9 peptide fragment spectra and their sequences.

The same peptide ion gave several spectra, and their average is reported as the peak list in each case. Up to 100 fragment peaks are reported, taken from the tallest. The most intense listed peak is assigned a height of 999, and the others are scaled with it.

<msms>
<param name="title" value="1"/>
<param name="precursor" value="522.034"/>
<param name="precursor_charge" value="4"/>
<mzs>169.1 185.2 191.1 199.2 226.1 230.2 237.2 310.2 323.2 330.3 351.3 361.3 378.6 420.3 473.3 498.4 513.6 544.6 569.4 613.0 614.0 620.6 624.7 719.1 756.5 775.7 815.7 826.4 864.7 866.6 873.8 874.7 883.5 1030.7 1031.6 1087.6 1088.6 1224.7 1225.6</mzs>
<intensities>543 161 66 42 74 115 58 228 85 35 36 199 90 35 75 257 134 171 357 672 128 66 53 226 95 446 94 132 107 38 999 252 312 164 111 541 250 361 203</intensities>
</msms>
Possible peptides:
1. GQGPPVLLVHGFGASVAHWR: 0.99
Modified residues: none | Monoisotopic mass: 2084.1068 Da
Labelled peaks: 361.3 y2; 498.4 y3; 569.4 y4; 378.6 y6++; 826.4 y7; 883.5 y8; 1030.7 y9; 1087.6 y10; 544.6 y10++; 1224.7 y11; 613.0 y11++; 719.1 y13++; 775.7 y14++; 873.8 y16++; 866.6 y8-NH3; 864.7 y16-H2O++; 169.1 b2-NH3; 226.1 b3-NH3; 323.2 b4-NH3; 420.3 b5-NH3; 1031.6 y9 isotope; 1088.6 y10 isotope; 1225.6 y11 isotope

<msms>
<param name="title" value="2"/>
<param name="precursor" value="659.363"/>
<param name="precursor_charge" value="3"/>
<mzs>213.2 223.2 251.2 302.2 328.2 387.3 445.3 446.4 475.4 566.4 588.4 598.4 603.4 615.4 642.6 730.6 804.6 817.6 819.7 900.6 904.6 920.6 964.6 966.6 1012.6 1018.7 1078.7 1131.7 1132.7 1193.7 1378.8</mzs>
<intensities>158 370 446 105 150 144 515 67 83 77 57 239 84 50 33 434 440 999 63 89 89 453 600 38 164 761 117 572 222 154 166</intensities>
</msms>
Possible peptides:
1. HLPHLWDLFSTEIIVR: 0.90
Modified residues: none | Monoisotopic mass: 1975.0680 Da
Labelled peaks: 387.3 y3; 730.6 y6; 817.6 y7; 964.6 y8; 1378.8 y11; 251.2 b2; 598.4 b5; 1012.6 b8; 223.2 a2

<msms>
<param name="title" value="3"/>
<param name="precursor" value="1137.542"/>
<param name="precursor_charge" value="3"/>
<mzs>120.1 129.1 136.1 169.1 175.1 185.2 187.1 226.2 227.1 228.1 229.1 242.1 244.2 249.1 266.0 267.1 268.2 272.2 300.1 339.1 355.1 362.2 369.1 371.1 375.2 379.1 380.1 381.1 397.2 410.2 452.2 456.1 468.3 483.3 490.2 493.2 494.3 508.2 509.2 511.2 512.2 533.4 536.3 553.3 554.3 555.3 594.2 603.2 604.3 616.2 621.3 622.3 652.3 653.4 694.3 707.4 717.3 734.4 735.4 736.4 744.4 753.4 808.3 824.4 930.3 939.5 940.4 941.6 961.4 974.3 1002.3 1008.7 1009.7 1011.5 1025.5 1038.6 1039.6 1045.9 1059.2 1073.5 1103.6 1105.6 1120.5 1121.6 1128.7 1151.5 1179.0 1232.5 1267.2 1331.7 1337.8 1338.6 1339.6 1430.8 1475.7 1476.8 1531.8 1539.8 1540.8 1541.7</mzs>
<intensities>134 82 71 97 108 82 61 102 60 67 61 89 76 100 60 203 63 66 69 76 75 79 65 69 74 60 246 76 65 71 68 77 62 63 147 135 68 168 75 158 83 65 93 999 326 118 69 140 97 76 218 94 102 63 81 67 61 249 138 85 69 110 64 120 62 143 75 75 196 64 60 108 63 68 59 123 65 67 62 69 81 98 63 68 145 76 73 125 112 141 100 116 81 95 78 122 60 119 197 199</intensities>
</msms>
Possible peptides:
1. HNSATPAEQEAMASAC(+57.02)GFGGVDALVDATVPPAIR: 0.99
Modified residues: carbamidomethylation on C16 | Monoisotopic mass: 3409.6031 Da
Labelled peaks: 175.1 y1; 456.1 y4; 553.3 y5; 652.3 y6; 753.4 y7; 824.4 y8; 939.5 y9; 1038.6 y10; 1151.5 y11; 1337.8 y13; 339.1 b3; 410.2 b4; 511.2 b5; 808.3 b8; 1338.6 b13; 536.3 y5-NH3; 1476.8 y15-NH3; 493.2 b5-H2O; 120.1 imm(F); 554.3 y5 isotope; 940.4 y9 isotope; 1039.6 y10 isotope; 1339.6 b13 isotope

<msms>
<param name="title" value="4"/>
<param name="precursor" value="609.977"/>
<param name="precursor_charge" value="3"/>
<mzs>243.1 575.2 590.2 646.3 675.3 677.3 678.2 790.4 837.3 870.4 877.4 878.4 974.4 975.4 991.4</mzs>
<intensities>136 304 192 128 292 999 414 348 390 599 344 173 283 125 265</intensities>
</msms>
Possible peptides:
1. KGM(+15.99)LEVYNSLSEEGKK: 0.90
Modified residues: oxidation on M3 | Monoisotopic mass: 1826.9084 Da
Labelled peaks: 590.2 y5; 677.3 y6; 790.4 y7; 877.4 y8; 991.4 y9; 575.2 b5; 837.3 b7; 974.4 y9-NH3; 675.3 b12-H2O++; 646.3 a6; 678.2 y6 isotope; 878.4 y8 isotope; 975.4 y9-NH3 isotope

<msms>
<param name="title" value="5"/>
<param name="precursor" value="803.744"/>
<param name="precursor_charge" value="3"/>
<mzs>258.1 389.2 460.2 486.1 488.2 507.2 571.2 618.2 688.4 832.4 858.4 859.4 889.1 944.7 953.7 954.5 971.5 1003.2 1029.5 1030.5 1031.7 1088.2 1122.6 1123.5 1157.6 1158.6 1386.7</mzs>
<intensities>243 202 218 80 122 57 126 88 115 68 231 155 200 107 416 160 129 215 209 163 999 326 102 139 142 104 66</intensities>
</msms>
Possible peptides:
1. FSIGVEDFEDLKNDLVQALEK: 0.90
Modified residues: none | Monoisotopic mass: 2408.2111 Da
Labelled peaks: 389.2 y3; 460.2 y4; 1029.5 y9; 1157.6 y10; 889.1 y15++; 953.7 y16++; 1003.2 y17++; 1031.7 y18++; 688.4 y18+++; 1088.2 y19++; 258.1 y2-H2O; 571.2 y5-NH3; 944.7 y16-H2O++; 1122.6 y20-H2O++; 486.1 b5-H2O; 618.2 b11-H2O++ or b11-NH3++; 1030.5 y9 isotope; 1158.6 y10 isotope

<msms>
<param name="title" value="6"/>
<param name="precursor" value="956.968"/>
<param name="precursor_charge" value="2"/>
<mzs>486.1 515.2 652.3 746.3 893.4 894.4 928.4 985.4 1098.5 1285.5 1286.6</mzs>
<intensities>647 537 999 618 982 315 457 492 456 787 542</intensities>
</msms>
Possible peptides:
1. KAGEEITQQLYNFEDK: 0.90
Modified residues: none | Monoisotopic mass: 1911.9214 Da
Labelled peaks: 652.3 y5; 928.4 y7; 1285.5 y10; 893.4 y15++; 515.2 b5; 985.4 b9; 1098.5 b10; 1286.6 y10 isotope

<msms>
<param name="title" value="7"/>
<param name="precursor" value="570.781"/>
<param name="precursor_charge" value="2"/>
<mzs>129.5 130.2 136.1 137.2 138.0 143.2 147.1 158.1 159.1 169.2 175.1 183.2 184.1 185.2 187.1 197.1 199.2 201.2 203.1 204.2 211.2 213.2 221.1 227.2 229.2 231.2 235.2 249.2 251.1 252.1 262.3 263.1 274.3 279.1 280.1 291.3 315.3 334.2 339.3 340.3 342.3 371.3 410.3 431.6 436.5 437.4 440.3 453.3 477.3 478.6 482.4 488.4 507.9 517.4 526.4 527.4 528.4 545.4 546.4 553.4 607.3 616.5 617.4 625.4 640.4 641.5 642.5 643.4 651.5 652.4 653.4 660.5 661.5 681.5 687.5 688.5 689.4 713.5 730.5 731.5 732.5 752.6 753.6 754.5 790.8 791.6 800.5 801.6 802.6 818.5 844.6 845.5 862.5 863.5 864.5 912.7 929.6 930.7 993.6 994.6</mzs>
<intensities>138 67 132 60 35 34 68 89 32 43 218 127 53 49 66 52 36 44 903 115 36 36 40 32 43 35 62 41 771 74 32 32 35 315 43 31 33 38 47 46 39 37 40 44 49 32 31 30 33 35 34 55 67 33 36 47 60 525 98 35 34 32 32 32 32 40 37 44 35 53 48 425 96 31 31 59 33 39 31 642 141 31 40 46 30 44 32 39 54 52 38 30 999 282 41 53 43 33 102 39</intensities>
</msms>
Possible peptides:
1. FMMAN(+0.98)GTLVR: 0.99
Modified residues: deamidation on N5 | Monoisotopic mass: 1139.5467 Da
Labelled peaks: 175.1 y1; 274.3 y2; 488.4 y4; 545.4 y5; 660.5 y6; 731.5 y7; 862.5 y8; 993.6 y9; 279.1 b2; 410.3 b3; 158.1 y1-NH3; 527.4 y5-H2O; 528.4 y5-NH3; 713.5 y7-H2O; 844.6 y8-H2O; 251.1 a2; 453.3 a4; 546.4 y5 isotope; 661.5 y6 isotope; 732.5 y7 isotope; 863.5 y8 isotope; 994.6 y9 isotope

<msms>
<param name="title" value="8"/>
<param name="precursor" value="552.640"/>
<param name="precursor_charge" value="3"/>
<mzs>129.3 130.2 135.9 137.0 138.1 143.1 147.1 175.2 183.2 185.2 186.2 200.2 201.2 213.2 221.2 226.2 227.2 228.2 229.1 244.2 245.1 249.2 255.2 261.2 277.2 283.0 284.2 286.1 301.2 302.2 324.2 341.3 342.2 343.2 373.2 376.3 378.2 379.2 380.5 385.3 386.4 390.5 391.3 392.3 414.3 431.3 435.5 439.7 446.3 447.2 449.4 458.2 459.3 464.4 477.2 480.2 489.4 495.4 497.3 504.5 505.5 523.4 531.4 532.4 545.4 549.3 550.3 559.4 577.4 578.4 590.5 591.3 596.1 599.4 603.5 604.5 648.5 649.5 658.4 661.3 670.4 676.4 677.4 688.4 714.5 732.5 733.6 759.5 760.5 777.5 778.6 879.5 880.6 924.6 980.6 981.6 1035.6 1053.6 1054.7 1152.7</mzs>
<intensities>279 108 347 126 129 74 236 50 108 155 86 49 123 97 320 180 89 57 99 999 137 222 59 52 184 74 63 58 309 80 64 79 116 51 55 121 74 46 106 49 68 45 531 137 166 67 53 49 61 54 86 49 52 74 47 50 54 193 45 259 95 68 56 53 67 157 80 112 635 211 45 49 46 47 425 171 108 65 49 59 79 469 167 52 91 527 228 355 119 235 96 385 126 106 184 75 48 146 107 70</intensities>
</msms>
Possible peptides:
1. KGDLYVTFEVLFPK: 0.99
Modified residues: none | Monoisotopic mass: 1654.8970 Da
Labelled peaks: 147.1 y1; 244.2 y2; 391.3 y3; 504.5 y4; 603.5 y5; 732.5 y6; 879.5 y7; 980.6 y8; 301.2 b3; 414.3 b4; 676.4 b6; 777.5 b7; 924.6 b8; 1053.6 b9; 1152.7 b10; 226.2 y2-H2O; 714.5 y6-H2O; 559.4 b5-H2O; 658.4 b6-H2O; 380.5 b7-H2O++; 549.3 a5; 392.3 y3 isotope; 505.5 y4 isotope; 604.5 y5 isotope; 677.4 b6 isotope; 733.6 y6 isotope; 778.6 b7 isotope; 880.6 y7 isotope; 981.6 y8 isotope; 1054.7 b9 isotope

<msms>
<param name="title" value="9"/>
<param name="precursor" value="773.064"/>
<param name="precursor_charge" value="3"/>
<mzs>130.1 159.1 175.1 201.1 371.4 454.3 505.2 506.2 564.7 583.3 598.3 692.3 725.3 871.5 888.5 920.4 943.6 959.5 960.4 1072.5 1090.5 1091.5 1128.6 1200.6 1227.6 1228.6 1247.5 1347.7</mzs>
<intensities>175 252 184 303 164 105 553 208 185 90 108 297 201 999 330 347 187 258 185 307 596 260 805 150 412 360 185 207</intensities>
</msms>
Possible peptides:
1. GRLESLSQVTGVLGTQWGDEGK: 0.90
Modified residues: none | Monoisotopic mass: 2316.1710 Da
Labelled peaks: 505.2 y5; 920.4 y8; 1090.5 y10; 1347.7 y13; 871.5 b8; 1128.6 b11; 564.7 b11++; 1227.6 b12; 130.1 y1-NH3; 959.5 y9-H2O; 1072.5 y10-H2O; 725.3 b7-H2O; 159.1 imm(W); 506.2 y5 isotope; 1091.5 y10 isotope; 1228.6 b12 isotope

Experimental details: Species sampled: Zea mays. For these spectra the fragmentation method was HCD. Fragments were measured at unit resolution, so match them within 0.5 m/z.